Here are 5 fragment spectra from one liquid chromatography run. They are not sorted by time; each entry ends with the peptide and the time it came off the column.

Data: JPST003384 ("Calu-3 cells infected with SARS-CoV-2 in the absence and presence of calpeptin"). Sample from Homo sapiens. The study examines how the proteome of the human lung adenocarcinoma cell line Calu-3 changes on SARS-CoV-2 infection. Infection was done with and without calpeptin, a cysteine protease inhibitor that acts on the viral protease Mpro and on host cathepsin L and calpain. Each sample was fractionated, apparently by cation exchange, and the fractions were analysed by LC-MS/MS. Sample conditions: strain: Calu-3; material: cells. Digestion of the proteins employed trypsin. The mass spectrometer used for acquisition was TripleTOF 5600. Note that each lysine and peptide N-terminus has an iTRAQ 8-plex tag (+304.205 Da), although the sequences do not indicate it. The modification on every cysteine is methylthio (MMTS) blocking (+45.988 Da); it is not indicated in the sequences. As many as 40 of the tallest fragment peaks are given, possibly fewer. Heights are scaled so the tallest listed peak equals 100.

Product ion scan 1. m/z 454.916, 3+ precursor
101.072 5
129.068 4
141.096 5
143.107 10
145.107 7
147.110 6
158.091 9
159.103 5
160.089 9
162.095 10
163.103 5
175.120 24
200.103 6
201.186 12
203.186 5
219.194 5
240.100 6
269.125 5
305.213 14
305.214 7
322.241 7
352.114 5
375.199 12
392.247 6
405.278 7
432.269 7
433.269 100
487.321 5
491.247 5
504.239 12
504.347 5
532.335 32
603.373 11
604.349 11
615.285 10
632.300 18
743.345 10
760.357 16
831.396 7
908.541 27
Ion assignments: 175.12: y_1; 375.20: y_3; 504.24: y_4; 632.30: y_5; 760.36: y_6; 831.40: y_7; 433.27: b_1; 532.34: b_2; 603.37: b_3; 158.09: y_1-NH3; 615.29: y_5-NH3; 743.35: y_6-NH3; 405.28: a_1; 504.35: a_2; 200.10: int AQ; 101.07: Imm-Q; 305.21: tag ion
Rank 1: QVAQQEAER
Confidence in the match: 99%
RT (min): 24.5

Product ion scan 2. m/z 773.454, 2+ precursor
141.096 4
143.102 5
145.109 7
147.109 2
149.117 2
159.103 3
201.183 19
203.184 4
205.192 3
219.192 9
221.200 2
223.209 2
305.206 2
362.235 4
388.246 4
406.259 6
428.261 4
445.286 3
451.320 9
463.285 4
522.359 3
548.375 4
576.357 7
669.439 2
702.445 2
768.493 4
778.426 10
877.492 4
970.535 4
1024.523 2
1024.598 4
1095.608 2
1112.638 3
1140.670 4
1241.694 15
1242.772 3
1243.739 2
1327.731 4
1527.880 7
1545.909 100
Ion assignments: 451.32: y_1; 522.36: y_2; 768.49: y_4; 970.54: y_6; 1140.67: y_8; 406.26: b_1; 463.29: b_2; 576.36: b_3; 778.43: b_5; 877.49: b_6; 1095.61: b_8; 548.38: a_3; 1545.91: precursor
Rank 1: TGISDVFAK
Confidence in the match: 99%
RT (min): 44.5

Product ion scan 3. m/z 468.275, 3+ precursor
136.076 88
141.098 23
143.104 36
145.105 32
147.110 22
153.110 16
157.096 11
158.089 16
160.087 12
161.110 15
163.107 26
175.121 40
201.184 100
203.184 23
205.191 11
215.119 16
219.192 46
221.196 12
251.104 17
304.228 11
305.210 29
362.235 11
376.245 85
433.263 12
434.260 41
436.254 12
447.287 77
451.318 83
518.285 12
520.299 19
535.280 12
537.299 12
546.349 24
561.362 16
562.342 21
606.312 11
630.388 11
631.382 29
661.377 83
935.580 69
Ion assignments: 451.32: y_1; 376.25: b_1; 447.29: b_2; 546.35: b_3; 661.38: b_4; 561.36: y_2-H2O; 562.34: y_2-NH3; 136.08: Imm-Y; 305.21: tag ion
Rank 1: AAVDYQK
Confidence in the match: 98%
RT (min): 31.1

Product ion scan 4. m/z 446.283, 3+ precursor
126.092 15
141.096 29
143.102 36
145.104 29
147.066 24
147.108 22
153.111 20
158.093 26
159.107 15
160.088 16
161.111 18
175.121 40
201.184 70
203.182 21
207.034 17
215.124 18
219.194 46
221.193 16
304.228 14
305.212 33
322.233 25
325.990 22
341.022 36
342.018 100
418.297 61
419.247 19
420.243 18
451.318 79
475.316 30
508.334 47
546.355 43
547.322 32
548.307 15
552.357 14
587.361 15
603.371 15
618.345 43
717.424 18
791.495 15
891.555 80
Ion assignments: 451.32: y_1; 791.50: y_5; 418.30: b_1; 546.36: b_2; 305.21: tag ion
Rank 1: LQPGSVK
Confidence in the match: 90%
RT (min): 32.6

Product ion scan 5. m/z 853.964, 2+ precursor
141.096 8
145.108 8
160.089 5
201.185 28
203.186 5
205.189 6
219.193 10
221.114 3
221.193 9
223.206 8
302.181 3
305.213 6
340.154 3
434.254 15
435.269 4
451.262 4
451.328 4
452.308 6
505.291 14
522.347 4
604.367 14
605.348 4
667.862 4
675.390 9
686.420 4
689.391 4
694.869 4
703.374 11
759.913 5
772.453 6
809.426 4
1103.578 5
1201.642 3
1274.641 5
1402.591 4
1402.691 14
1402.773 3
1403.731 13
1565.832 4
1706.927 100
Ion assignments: 522.35: y_2; 772.45: y_4; 1103.58: y_7; 434.25: b_1; 505.29: b_2; 604.37: b_3; 675.39: b_4; 1706.93: precursor; 305.21: tag ion
Rank 1: EAVAMESYAK
Confidence in the match: 99%
RT (min): 39.9